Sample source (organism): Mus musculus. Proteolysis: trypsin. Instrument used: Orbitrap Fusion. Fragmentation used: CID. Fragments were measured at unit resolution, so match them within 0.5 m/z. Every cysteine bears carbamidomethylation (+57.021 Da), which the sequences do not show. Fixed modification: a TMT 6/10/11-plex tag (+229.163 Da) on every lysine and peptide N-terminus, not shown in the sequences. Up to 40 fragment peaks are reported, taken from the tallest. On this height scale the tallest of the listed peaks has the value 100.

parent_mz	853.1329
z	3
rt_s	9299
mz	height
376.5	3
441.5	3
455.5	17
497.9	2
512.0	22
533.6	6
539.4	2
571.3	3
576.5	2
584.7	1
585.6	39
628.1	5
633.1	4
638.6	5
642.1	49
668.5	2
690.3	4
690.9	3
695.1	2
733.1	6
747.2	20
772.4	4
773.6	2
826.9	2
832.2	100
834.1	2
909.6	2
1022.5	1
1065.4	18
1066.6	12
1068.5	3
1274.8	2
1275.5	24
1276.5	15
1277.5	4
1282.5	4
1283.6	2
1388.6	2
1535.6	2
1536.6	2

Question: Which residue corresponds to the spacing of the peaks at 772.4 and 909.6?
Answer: The distance between the peaks is 137.2, which fits the residue mass of histidine (H), 137.1.

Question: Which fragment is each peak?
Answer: 539.4 is y2 +YK, 1065.4 is y6, 1275.5 is y8 +PI, 638.6 is y8^2, 1388.6 is y9 +L, 695.1 is y9^2, 1535.6 is y10 +F, 772.4 is b6, 909.6 is b7 +H, 455.5 is b7^2, 1022.5 is b8 +I, 512.0 is b8^2, 585.6 is b9^2 +F, 1282.5 is b10 +L, 642.1 is b10^2, 690.3 is b11^2 +P, 747.2 is b12^2 +I, 1066.6 is y6 iso1, 1276.5 is y8 iso1, 1283.6 is b10 iso1, 1536.6 is y10 iso1

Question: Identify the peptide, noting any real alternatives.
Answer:
  GVSSPDHIFLPIPNWEYK, very high, 99%

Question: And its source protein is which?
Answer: Integrin alpha-V (Itgav, P43406), residues 776 to 793.